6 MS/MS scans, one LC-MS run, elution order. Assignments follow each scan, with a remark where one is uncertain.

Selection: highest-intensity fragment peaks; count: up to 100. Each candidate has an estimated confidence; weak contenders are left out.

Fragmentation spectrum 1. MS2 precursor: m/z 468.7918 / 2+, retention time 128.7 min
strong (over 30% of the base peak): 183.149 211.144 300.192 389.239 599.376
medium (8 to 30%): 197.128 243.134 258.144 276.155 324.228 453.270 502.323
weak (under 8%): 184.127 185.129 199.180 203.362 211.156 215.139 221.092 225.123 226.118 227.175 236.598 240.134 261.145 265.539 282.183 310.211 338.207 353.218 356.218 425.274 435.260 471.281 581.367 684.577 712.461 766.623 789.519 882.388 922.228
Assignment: [Glu->pyro-Glu]-ELLPILEK
Estimated confidence: 75%
Annotated peaks:
- 183.149: int. LP-CO
- 197.128: a2
- 199.180: int. LL-CO
- 211.144: int. LP
- 215.139: int. LE-CO
- 225.123: b2
- 227.175: int. LL
- 243.134: int. LE
- 258.144: y2-H2O
- 276.155: y2
- 300.192: y5^2+
- 310.211: a3
- 324.228: int. LLP
- 338.207: b3
- 356.218: int. ILE
- 389.239: y3
- 435.260: b4
- 453.270: int. PILE
- 502.323: y4
- 581.367: y5-H2O
- 599.376: y5
- 712.461: y6

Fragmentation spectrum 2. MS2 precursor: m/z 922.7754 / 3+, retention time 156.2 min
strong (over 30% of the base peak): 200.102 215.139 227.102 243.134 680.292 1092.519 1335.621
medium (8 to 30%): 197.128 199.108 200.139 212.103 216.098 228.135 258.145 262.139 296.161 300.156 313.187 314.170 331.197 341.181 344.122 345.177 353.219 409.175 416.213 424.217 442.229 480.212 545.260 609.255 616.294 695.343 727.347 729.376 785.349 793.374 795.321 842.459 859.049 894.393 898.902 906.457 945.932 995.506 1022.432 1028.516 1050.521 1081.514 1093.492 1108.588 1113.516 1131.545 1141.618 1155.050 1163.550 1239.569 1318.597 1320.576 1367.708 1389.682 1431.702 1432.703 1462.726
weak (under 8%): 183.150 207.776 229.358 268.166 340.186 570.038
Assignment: EIAQVGTISANNDPEIGELIAEAM[Oxidation]DK and a sodium ion in place of a proton (+21.982 Da), position not fixed by the fragments
Estimated confidence: 90%
Annotated peaks:
- 215.139: a2
- 243.134: b2
- 258.145: int. VGT
- 262.139: y2
- 296.161: b3-H2O
- 300.156: int. EIG
- 313.187: int. IAQ
- 314.170: b3
- 340.186: int. PEI
- 345.177: y3-CH4SO
- 409.175: y3
- 416.213: y4-CH4SO
- 424.217: b4-H2O
- 442.229: b4
- 480.212: y4
- 545.260: y5-CH4SO
- 609.255: y5
- 616.294: y6-CH4SO
- 680.292: y6
- 729.376: y7-CH4SO
- 793.374: y7
- 842.459: y8-CH4SO
- 898.902: y16^2+
- 906.457: y8
- 1081.514: y21-CH4SO^2+
- 1092.519: y10
- 1113.516: y21^2+
- 1318.597: b13-NH3
- 1335.621: b13
- 1367.708: y13-CH4SO
- 1431.702: y13
- 1432.703: y13 isotope

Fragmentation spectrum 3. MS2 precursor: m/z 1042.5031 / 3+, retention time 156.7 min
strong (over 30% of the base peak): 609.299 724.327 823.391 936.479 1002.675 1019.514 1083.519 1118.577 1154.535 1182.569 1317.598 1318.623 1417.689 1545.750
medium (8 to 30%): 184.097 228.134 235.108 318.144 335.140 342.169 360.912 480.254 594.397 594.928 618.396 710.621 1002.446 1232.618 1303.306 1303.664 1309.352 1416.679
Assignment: AYTLFAKDDEYVVQNGQVM[Oxidation]IVDEFTGR selected as M+1
Estimated confidence: 85%
Close rivals: AYTLFAKDDEYVVQN[Deamidated]GQVM[Oxidation]IVDEFTGR [5%]
Either deamidation, or the instrument picked a heavier isotope.
Annotated peaks, taking the likeliest candidate:
- 228.134: int. VQ
- 235.108: b2
- 318.144: b3-H2O
- 480.254: y4
- 609.299: y5
- 724.327: y6
- 823.391: y7
- 936.479: y8
- 1019.514: y9-CH4SO
- 1083.519: y9
- 1118.577: y10-CH4SO
- 1154.535: b10
- 1182.569: y10
- 1303.664: y12-CH4SO
- 1317.598: b11
- 1416.679: b12
- 1417.689: b12 isotope

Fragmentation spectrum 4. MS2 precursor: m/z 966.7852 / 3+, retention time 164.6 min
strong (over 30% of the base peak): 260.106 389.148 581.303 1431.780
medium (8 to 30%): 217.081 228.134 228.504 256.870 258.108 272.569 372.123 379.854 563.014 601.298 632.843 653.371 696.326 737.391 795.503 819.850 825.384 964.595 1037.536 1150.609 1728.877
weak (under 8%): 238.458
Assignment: QELM[Oxidation]GEGYVFESDTDSEVLVHLIDR selected as M+1
Estimated confidence: 60%
Annotated peaks:
- 258.108: b2
- 653.371: y5
- 964.595: y8

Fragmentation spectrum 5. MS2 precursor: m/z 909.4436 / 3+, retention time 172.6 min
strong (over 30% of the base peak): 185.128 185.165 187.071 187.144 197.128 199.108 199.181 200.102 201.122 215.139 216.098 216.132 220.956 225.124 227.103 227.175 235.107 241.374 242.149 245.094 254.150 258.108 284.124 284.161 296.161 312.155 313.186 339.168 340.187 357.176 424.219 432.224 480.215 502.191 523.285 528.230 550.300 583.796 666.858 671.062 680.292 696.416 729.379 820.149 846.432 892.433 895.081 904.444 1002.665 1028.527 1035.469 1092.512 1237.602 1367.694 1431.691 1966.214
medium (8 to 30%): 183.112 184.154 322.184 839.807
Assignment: [Glu->pyro-Glu]-EIAQVGTISANNDPEIGELIAEAM[Oxidation]DK
Estimated confidence: 40%
Annotated peaks:
- 197.128: a2
- 225.124: b2
- 296.161: b3
- 424.219: b4
- 480.215: y4
- 523.285: b5
- 680.292: y6
- 729.379: y7-CH4SO
- 1028.527: y10-CH4SO
- 1092.512: y10
- 1431.691: y13

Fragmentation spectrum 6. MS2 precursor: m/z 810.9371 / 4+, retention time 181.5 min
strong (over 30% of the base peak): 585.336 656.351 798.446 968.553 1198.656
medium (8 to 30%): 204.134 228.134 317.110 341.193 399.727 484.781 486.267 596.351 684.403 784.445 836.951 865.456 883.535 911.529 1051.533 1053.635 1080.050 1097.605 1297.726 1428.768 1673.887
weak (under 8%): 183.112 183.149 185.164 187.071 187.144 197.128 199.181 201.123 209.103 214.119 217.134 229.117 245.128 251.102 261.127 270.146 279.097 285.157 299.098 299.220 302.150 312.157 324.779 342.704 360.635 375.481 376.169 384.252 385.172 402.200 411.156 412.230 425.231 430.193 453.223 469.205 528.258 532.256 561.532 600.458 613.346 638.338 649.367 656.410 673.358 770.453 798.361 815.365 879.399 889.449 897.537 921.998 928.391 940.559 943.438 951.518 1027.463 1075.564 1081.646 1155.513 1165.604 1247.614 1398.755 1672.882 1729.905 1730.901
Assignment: RITDVVNIGIGGSDLGPFMVTEALKPFAHGK selected as M+1
Estimated confidence: 98%
Annotated peaks:
- 183.112: int. VT-H2O
- 201.123: int. VT
- 204.134: y2
- 209.103: int. AH
- 214.119: int. VN
- 217.134: int. PF-CO
- 228.134: int. NI
- 229.117: int. DL
- 245.128: int. PF
- 285.157: int. NIG
- 302.150: int. GPF
- 317.110: int. GGSD
- 341.193: y3
- 342.704: b6^2+
- 376.169: int. PFM
- 399.727: b7^2+
- 412.230: y4
- 453.223: int. PFAH
- 484.781: b9^2+
- 486.267: b4
- 585.336: b5
- 649.367: y12^2+
- 656.351: y6
- 656.410: a6
- 684.403: b6
- 770.453: a7
- 784.445: y7
- 798.446: b7
- 836.951: y15^2+
- 865.456: y16^2+
- 883.535: a8
- 897.537: y8
- 911.529: b8
- 921.998: y17^2+
- 940.559: a9
- 951.518: b9-NH3
- 968.553: b9
- 1051.533: y20^2+
- 1053.635: a10
- 1080.050: y21^2+
- 1081.646: b10
- 1097.605: y10
- 1198.656: y11
- 1297.726: y12
- 1428.768: y13
- 1672.882: y15
- 1673.887: y15 isotope
- 1729.905: y16
- 1730.901: y16 isotope

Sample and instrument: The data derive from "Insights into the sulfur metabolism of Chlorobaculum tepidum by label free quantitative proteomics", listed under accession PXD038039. The sample was sourced from Chlorobaculum tepidum TLS. Conditions of this sample: material: whole cell lysate; time: 20 hours post incubation. The proteins had been digested by trypsin. Fragmentation by HCD.